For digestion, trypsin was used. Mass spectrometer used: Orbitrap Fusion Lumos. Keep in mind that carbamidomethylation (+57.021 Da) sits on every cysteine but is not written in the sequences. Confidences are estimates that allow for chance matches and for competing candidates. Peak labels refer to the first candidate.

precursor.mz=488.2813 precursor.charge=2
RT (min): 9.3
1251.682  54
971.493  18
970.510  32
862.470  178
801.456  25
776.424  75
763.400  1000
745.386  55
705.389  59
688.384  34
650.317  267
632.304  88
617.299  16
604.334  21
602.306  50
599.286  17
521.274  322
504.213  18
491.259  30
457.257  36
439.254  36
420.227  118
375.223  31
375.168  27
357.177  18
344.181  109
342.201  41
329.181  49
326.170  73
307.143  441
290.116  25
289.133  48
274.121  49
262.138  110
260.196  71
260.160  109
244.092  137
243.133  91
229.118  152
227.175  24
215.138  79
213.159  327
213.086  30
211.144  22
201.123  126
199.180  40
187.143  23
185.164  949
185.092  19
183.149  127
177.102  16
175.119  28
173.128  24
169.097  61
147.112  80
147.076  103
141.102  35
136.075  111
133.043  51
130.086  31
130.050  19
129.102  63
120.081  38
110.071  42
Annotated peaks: 129.102 = y1-H2O | 130.086 = y1-NH3 | 133.043 = Imm-C(cam) | 147.112 = y1 | 185.164 = a2 | 187.143 = internal-TL-CO | 213.159 = b2 | 215.138 = internal-TL | 243.133 = internal-LE | 274.121 = internal-LC | 289.133 = y2-H2O | 290.116 = y2-NH3 | 307.143 = y2 | 326.170 = internal-LET-H2O | 342.201 = internal-VLE | 344.181 = internal-LET | 375.168 = internal-TLC | 420.227 = y3 | 504.213 = internal-ETLC | 521.274 = y4 | 632.304 = y5-H2O | 650.317 = y5 | 745.386 = y6-H2O | 763.400 = y6 | 862.470 = y7
Likeliest peptide: LVLETLCK, probability 99%
Modified residues: only the fixed ones
Neutral mass: 974.548 Da
Residues the ladder does not order: none